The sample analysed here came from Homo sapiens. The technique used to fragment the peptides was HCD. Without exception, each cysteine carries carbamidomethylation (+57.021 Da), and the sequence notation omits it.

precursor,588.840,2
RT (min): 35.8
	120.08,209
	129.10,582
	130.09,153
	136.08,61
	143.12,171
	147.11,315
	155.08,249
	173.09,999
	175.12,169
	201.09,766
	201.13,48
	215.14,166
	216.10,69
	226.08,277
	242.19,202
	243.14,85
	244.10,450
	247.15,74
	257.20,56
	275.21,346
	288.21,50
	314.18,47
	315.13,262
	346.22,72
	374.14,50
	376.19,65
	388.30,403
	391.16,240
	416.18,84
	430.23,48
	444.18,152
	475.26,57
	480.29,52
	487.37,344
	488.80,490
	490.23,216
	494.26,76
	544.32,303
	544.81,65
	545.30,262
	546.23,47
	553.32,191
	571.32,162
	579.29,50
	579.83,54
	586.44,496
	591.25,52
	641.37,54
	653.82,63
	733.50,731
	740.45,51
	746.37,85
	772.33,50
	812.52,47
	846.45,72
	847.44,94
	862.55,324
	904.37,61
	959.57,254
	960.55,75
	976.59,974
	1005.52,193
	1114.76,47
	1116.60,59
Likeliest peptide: AENEFVVLKK (very high)
Calculated mass: 1175.6550 Da
Share of listed intensity explained: 79%
Measured neutral mass: 1175.665 Da
Residues the ladder does not order: none
What each peak is:
120.08 immonium F
129.10 y1-H2O
130.09 y1-NH3
147.11 y1
173.09 a2
201.09 b2
216.10 int. EN-CO
226.08 int. EN-H2O
242.19 int. LK
244.10 int. EN
247.15 int. FV
257.20 y2-H2O
275.21 y2
315.13 b3
346.22 int. FVV
376.19 int. EFV
388.30 y3
391.16 int. NEF
416.18 a4
444.18 b4
475.26 int. EFVV
480.29 y8-NH3 2+
487.37 y4
488.80 y8 2+
490.23 int. NEFV
544.32 y9-H2O 2+
544.81 y9-NH3 2+
553.32 y9 2+
586.44 y5
591.25 b5
733.50 y6
862.55 y7
959.57 y8-NH3
976.59 y8